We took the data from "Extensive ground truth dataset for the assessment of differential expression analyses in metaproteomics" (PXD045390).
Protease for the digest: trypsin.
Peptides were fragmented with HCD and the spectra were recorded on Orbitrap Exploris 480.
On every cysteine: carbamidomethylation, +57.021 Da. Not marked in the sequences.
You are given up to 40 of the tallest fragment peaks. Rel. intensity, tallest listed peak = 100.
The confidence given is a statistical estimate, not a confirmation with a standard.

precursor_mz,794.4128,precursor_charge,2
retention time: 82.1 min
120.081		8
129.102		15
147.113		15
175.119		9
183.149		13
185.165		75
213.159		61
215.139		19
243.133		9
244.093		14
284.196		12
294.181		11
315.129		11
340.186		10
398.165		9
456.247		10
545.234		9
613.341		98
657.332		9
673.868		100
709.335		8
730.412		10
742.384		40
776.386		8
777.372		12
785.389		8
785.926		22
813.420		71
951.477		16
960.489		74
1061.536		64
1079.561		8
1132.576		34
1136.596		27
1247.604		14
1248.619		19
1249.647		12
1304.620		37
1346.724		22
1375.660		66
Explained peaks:
175.119 y1 +R
613.341 y5
742.384 y6 +E
813.420 y7 +A
960.489 y8 +F
1061.536 y9 +T
1132.576 y10 +A
1247.604 y11 +D
1304.620 y12 +G
1375.660 y13 +A
213.159 b2 +LV
284.196 b3 +A
456.247 b5 +GD
185.165 a2
244.093 int(AGD)
315.129 int(AGDA)
120.081 immonium F
Possible identities:
#1 LVAGDATFAEPNLNR 0.99
Mods: none | Calculated monoisotopic mass: 1586.8053 Da | Intensity explained: 64% | Backbone bonds with an ion: 10 of 14 | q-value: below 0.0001 | Residues the ladder does not order: L1-V2, P11-N14
Probable co-eluting peptide: ELPLGKETEANLFK (2+), giving y1 147.113, b2 243.133, y2 294.181, b3 340.186, y8 951.477, y10 1136.596, y12 1346.724